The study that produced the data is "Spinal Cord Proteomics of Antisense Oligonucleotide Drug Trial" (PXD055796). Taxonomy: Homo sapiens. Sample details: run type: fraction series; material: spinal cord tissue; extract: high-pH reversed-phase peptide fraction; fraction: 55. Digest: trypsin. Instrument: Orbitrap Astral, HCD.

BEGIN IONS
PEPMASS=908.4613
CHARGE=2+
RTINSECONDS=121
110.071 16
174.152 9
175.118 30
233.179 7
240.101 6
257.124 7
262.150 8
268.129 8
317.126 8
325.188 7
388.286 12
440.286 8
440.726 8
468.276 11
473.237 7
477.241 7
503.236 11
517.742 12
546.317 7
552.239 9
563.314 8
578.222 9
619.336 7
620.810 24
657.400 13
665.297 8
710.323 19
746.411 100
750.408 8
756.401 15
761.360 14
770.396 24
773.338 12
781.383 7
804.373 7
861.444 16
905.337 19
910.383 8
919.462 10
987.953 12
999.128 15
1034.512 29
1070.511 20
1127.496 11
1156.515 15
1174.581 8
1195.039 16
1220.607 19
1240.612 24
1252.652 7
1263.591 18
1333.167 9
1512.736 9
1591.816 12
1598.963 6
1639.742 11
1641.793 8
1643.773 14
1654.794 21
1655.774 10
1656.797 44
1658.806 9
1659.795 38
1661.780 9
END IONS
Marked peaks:
746.411 → y7
175.118 → y1
770.396 → b4
1240.612 → b9
1070.511 → b7
861.444 → y8
468.276 → b1
262.150 → y2
1641.793 → b13
440.286 → a1
477.241 → y4
Plausible peptides:
1) (tmtpro)-YQSSQGDIGVSQSR | 99%
Molecular formula: C69[13C]7H123N21[15N]2O28
Precursor error: -0.2 ppm
Intensity explained: 28%
Bonds covered: 8 of 13
Protein match: Protein TANC2 (TANC2, Q9HCD6)
Location: 1644-1657
Neutral mass: 1814.908 Da
Residues the ladder does not order: Q2-S4, Q5-G6, I8-G9, S11-Q12